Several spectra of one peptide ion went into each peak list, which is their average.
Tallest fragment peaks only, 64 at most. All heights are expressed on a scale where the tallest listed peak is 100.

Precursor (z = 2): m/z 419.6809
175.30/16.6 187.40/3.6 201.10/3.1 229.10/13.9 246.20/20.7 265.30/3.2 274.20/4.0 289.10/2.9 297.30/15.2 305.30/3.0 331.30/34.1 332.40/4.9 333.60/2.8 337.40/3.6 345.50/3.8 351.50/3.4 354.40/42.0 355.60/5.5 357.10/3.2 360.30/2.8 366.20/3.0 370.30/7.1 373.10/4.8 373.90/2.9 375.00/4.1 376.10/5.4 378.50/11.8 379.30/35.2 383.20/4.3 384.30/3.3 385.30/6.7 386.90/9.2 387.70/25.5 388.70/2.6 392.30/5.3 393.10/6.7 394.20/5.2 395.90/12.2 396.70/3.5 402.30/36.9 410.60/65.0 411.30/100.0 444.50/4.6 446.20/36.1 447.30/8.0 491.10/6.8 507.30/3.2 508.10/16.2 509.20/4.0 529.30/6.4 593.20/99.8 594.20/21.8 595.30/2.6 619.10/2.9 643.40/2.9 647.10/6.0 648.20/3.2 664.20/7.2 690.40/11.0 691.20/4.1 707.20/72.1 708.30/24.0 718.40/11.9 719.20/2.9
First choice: MNM(+15.99)DGVR
Probability: 99%
Lower-ranked matches: n/a
Mods: oxidation on M3
Monoisotopic mass: 837.3473 Da
Intensity explained: 59%
Cleavages seen: 6 of 6
Organism: Escherichia coli
Order taken from the database: none
Fragment matches: 175.30 -> y1 | 274.20 -> y2 | 331.30 -> y3 | 446.20 -> y4 | 593.20 -> y5 | 297.30 -> y5++ | 707.20 -> y6 | 354.40 -> y6++ | 246.20 -> b2 | 393.10 -> b3 | 508.10 -> b4 | 664.20 -> b6 | 229.10 -> b2-NH3 | 375.00 -> b3-H2O | 376.10 -> b3-NH3 | 491.10 -> b4-NH3 | 647.10 -> b6-NH3 | 410.60 -> p-H2O++ | 447.30 -> y4 iso1 | 509.20 -> b4 iso1 | 594.20 -> y5 iso1 | 648.20 -> b6-NH3 iso1 | 708.30 -> y6 iso1

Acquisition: Source species: Escherichia coli. The experiment used CID for fragmentation. Fragment masses are of low resolution, good to about 0.5 m/z.